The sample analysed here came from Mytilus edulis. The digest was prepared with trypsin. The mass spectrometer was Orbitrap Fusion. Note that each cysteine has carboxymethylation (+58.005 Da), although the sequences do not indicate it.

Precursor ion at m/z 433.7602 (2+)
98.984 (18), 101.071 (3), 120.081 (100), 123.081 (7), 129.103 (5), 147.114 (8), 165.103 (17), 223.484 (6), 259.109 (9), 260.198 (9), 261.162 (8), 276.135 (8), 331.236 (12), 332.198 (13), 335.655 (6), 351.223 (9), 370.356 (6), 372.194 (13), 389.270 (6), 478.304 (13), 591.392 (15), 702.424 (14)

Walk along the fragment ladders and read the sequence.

With a charge of 2+, the precursor at m/z 433.7602 amounts to 865.506 Da as a neutral molecule.

With water plus a proton (19.018) as the starting point, the y ladder from the C-terminus reads:
y1 147.114: +128.096 = K
y2 260.198: +113.084 = L/I
y3 331.236: +71.038 = A
y4 478.304: +147.068 = F
y5 591.392: +113.088 = L/I
End of the y ladder to MH+: 275.12 = maybe F + Q, or K + M(+15.99); order not shown

Combined: [275.12 Da]LFALK. These steps give only the mass of each gap. L = Leu or Ile.

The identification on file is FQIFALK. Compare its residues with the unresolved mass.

FQ accounts for the 275.12 gap (calc. 275.127).
Peptide mass: 865.506 Da (calculated).

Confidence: almost certain
Peak annotations:
101.071 immonium Q
120.081 immonium F
129.103 y1-H2O
147.114 y1
259.109 b2-NH3
260.198 y2
261.162 internal IF
276.135 b2
331.236 y3
332.198 internal IFA
372.194 b3-NH3
478.304 y4
591.392 y5
702.424 y6-NH3